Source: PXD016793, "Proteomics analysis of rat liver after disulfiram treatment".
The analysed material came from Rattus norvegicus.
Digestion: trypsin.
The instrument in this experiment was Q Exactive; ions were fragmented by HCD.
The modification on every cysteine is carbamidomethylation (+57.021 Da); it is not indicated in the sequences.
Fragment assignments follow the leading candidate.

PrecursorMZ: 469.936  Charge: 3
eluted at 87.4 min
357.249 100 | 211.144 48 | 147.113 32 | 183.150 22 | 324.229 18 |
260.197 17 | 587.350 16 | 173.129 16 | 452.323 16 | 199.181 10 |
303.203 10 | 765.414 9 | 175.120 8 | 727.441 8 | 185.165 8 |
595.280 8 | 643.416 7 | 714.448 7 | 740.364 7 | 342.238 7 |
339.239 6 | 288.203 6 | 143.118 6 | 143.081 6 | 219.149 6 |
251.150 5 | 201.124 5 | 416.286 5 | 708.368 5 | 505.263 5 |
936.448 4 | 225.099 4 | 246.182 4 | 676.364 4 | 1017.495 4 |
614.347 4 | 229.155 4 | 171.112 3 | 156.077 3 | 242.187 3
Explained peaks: y_1 +R = 175.12, y_2 +L = 288.20, y_5 +PTT = 587.35, b_2 +LH = 251.15, b_5 +TNE = 595.28, b_6 +L = 708.37
Peptide matches:
1. LHTNELLPTTLR	fairly high, 90%
Modified residues: none
Formula: C62H106N18O19
Calculated monoisotopic mass: 1406.7882 Da
Matched intensity: 10%
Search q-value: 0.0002
Protein: Integral membrane transport protein UST5r (Ust5r, A0A9K3Y8C4)
Protein positions: 454-465
Protein's organism: Rattus norvegicus